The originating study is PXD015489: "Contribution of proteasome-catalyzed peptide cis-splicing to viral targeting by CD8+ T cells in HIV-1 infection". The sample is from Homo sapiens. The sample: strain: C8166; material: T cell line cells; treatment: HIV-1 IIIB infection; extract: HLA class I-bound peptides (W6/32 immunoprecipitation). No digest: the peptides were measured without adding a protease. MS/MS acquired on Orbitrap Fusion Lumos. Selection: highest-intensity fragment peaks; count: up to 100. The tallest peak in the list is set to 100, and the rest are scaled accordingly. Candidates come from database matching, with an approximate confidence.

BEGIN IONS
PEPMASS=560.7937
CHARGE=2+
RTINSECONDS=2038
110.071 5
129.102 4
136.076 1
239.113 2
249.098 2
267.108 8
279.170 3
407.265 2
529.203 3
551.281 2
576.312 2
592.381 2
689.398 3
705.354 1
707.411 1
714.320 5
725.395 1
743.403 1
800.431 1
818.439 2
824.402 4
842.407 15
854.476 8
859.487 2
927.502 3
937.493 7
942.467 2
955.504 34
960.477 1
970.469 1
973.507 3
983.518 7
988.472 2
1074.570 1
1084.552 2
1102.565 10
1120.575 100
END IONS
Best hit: HEFDGKKLF
Confidence in the match: very strong, 99%
Also possible: none in contention
Modifications: none; Error: +1.4 ppm; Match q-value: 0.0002; From protein: Long-chain fatty acid transport protein 2 (SLC27A2, O14975); Protein positions: 535-543; Precursor neutral mass: 1119.573 Da
Peak assignments: {"y2": 279.170, "y3": 407.265, "y5": 592.381, "y6": 707.411, "y7": 854.476, "y8": 983.518, "b2": 267.108, "b4": 529.203, "b6": 714.320, "b7": 842.407, "b8": 955.504, "y6-18": 689.398, "b2-18": 249.098, "b7-18": 824.402, "b8-18": 937.493, "a2": 239.113, "a8": 927.502, "prec": 1120.575, "imm. H": 110.071}